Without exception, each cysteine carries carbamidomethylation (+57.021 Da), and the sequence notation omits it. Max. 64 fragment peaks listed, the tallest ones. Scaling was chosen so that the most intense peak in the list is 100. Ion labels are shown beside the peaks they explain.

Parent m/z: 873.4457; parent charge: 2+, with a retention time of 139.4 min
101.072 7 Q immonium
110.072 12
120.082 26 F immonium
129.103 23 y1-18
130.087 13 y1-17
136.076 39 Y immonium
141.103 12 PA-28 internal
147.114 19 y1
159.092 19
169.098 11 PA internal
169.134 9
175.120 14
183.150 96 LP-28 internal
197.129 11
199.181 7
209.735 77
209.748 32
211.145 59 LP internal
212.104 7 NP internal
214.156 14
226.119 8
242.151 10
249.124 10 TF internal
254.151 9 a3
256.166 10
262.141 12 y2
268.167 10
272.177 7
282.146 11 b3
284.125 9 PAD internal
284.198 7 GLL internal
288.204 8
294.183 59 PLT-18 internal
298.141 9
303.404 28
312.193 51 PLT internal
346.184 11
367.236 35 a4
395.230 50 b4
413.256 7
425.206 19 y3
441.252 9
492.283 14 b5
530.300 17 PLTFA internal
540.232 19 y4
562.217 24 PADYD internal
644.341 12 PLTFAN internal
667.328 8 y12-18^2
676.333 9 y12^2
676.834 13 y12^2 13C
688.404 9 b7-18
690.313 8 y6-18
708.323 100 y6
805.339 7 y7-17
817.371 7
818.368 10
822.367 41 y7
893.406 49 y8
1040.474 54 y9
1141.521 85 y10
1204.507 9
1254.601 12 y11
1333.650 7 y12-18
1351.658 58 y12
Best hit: [Gln->pyro-Glu]-QGLLPLTFANPADYDK - firm, 99%
Formula: C81H120N18O25 | Calculated mass: 1744.8672 Da | Mass error: +5.5 ppm | Bond coverage: 12 of 15 | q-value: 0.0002 | From protein: Aconitate hydratase, mitochondrial (mAcon1, Q9VIE8) | Position in protein: 710-725 | Measured neutral mass: 1744.877 Da

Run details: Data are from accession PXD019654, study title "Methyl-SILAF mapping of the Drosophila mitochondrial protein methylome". The sample comes from Drosophila melanogaster. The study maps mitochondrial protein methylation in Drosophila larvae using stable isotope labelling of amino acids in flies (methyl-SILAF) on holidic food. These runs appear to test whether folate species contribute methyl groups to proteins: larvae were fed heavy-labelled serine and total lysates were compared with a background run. Protease used: trypsin. These are HCD spectra.